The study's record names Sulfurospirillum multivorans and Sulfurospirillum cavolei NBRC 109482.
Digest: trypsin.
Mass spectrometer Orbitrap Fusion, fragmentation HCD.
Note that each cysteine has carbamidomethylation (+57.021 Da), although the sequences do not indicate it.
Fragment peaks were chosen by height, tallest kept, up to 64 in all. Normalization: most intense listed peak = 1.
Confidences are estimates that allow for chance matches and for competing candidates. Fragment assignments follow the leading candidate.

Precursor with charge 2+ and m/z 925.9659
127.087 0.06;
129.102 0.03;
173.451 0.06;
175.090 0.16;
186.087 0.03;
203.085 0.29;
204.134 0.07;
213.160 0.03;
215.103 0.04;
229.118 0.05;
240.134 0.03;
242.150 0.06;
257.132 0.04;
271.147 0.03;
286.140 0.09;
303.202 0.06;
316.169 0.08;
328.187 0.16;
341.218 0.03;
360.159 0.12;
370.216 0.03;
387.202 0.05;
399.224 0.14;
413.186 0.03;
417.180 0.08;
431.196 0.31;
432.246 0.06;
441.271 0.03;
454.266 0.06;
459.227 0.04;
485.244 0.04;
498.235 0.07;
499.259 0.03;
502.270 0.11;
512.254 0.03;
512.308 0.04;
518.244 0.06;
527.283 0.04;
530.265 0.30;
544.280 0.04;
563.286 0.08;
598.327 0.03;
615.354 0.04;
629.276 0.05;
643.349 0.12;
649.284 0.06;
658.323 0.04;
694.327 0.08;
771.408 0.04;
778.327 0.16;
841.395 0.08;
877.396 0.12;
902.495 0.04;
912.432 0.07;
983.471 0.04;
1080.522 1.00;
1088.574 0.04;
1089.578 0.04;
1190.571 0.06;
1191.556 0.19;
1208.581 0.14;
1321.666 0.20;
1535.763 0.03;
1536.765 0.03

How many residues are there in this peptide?
17 amino acid residues.

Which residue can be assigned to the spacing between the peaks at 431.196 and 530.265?
Gap: 99.069 | Match: valine (V) | Residue mass: 99.068

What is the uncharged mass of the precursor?
1849.917 Da, the result of (m/z minus 1.00728) times 2.

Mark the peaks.
y2 +GK (204.134), y3 +V (303.202), y4 +E (432.246), y5 +M (563.286), y6 +M (694.327), y7 +F (841.395), y8 +A (912.432), y9 +A (983.471), y10 +P (1080.522), y11 +Q (1208.581), y12 +L (1321.666), y14 +DV (1535.763), b2 +AM (203.085), b3 +L (316.169), b4 +D (431.196), b5 +V (530.265), b6 +L (643.349), b7 +Q (771.408), y1-H2O (129.102), y11-H2O (1190.571), y11-NH3 (1191.556), b4-H2O (413.186), b5-H2O (512.254), a2 (175.090), a5 (502.270), a6 (615.354), internal-VL (213.160), internal-DV (215.103), internal-LD (229.118), internal-PAA (240.134), internal-LQ (242.150), internal-EVG (286.140), internal-LDV (328.187), internal-VLQ (341.218), internal-MLD (360.159), internal-PAAF (387.202), internal-MEVG (417.180), internal-LDVL (441.271), internal-MLDV (459.227), internal-PAAFM (518.244), internal-PAAFMM (649.284), y14 13C (1536.765)

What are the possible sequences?
#1 AMLDVLQPAAFMMEVGK 99%

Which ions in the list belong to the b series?
b2, b3, b4, b5, b6 and b7.

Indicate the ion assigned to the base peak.
m/z 1080.522: y10, the last 10 residues (PAAFMMEVGK), charge 1+.

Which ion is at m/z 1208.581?
Identity of m/z 1208.581: y11 - the last 11 residues (QPAAFMMEVGK), charge 1+.

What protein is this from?
Signal transduction hydrolase (SMUL_1102, A0AA86DXR6, Sulfurospirillum multivorans), residues 128 to 144.